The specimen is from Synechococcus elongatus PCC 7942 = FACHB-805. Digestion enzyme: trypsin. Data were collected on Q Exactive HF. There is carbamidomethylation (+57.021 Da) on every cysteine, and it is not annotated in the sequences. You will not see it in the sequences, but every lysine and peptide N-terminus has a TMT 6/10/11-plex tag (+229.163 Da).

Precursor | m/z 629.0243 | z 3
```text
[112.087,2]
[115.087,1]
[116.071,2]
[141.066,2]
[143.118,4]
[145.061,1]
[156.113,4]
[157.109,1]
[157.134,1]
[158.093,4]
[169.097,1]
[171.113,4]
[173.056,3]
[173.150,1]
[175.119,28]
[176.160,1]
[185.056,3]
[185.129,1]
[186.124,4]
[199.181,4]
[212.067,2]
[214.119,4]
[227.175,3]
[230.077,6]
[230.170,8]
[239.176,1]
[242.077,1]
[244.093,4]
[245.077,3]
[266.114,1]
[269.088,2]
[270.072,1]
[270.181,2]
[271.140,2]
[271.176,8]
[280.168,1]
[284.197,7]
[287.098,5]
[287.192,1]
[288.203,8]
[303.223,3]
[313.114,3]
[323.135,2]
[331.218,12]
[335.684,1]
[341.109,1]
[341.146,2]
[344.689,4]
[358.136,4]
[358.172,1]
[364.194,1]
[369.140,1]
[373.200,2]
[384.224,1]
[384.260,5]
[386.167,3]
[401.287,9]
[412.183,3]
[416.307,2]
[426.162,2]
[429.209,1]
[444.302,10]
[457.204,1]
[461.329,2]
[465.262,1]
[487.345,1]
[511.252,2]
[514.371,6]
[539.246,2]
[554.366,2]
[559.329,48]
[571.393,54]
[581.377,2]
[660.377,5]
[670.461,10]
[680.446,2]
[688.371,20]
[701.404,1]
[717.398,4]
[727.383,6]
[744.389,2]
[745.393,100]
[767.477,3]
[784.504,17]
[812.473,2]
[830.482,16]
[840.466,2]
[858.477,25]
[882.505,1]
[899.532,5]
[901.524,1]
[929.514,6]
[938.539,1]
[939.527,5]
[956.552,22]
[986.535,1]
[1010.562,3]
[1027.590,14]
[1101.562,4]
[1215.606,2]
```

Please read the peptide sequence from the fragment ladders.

In neutral form, the 3+ precursor at m/z 629.0243 has a mass of 1884.051 Da.

y ions: C-terminus first, starting mass water plus a proton (19.018):
y1 175.119: +156.101 = R
y2 288.203: +113.084 = L/I
y3 401.287: +113.084 = L/I
y4 514.371: +113.084 = L/I
y5 571.393: +57.022 = G
y6 670.461: +99.068 = V
y7 784.504: +114.043 = N
y8 899.532: +115.028 = D
y9 956.552: +57.020 = G
y10 1027.590: +71.038 = A
Taking the last y ion from MH+ leaves 857.47 = a gap, not read here

Beginning at a proton (1.007), read the b ions from the N-terminus:
b1 331.218: +330.211 = T with the terminal +229.16
b2 444.302: +113.084 = L/I
b3 559.329: +115.027 = D
b4 688.371: +129.042 = E
b5 745.393: +57.022 = G
b6 858.477: +113.084 = L/I
b7 929.514: +71.037 = A
b8 986.535: +57.021 = G
b9 1101.562: +115.027 = D
b10 1215.606: +114.044 = N

We match the spectrum to TLDEGLAGDNVGLLLR, calculated mass 1884.052 Da. Telling L from I takes more than these masses.

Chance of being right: 99%
Marked peaks: {"745.39": "b5", "571.39": "y5", "559.33": "b3", "175.12": "y1", "858.48": "b6", "956.55": "y9", "688.37": "b4", "784.50": "y7", "830.48": "a6", "1027.59": "y10", "331.22": "b1", "444.30": "b2", "670.46": "y6", "401.29": "y3", "271.18": "y2-NH3", "230.17": "tag ion", "288.20": "y2", "284.20": "int. GLL", "929.51": "b7", "514.37": "y4", "230.08": "int. DN", "727.38": "b5-H2O", "287.10": "int. GDN", "899.53": "y8", "660.38": "a4", "384.26": "y3-NH3", "939.53": "y9-NH3", "244.09": "int. AGD", "717.40": "a5", "158.09": "y1-NH3", "171.11": "int. GL", "143.12": "int. GL-CO", "214.12": "int. NV", "186.12": "int. NV-CO", "1101.56": "b9", "358.14": "int. AGDN", "199.18": "int. LL-CO", "173.06": "int. GD", "1010.56": "y10-NH3", "303.22": "a1", "227.18": "int. LL", "245.08": "int. DE", "767.48": "y7-NH3", "386.17": "int. GDNV", "1215.61": "b10", "416.31": "a2", "554.37": "y5-NH3", "271.14": "int. NVG", "840.47": "b6-H2O", "270.18": "int. VGL", "112.09": "imm R-NH3", "986.54": "b8", "145.06": "int. GD-CO", "384.22": "int. NVGL", "901.52": "a7", "157.13": "int. LA-CO", "938.54": "y9-H2O", "882.51": "y8-NH3", "157.11": "y1-H2O", "185.13": "int. LA"}